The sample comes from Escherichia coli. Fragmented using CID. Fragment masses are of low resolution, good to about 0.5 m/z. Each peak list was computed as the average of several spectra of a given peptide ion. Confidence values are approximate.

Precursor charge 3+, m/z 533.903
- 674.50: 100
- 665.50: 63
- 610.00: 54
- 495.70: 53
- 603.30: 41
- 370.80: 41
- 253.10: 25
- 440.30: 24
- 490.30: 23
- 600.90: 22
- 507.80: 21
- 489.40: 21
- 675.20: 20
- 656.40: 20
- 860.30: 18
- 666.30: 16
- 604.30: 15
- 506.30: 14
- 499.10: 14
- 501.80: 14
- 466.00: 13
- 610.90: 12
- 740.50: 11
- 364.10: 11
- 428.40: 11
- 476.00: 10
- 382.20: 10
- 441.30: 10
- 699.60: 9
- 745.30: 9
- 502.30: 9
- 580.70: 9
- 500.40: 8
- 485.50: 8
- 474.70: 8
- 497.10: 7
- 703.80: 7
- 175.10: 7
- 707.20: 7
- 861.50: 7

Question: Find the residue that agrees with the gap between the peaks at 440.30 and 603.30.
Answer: Spacing 163.00 -> tyrosine (Y), residue mass 163.06.

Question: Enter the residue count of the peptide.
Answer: A total of 12 residues.

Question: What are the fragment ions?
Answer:
175.10  y1
440.30  y3
603.30  y4
740.50  y5
370.80  y5(2+)
428.40  y6(2+)
610.00  y9(2+)
674.50  y10(2+)
495.70  y11(3+)
253.10  b2
382.20  b3
745.30  b6
860.30  b7
499.10  b8(2+)
580.70  b9(2+)
600.90  y9-18(2+)
665.50  y10-18(2+)
490.30  b8-18(2+)
364.10  b3-18 or b6-18(2+)
441.30  y3+i
604.30  y4+i

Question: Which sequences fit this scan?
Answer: DHEYSLDHYQHR - very strong

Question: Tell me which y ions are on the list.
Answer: y1, y3, y4, y5, y6, y9, y10 and y11.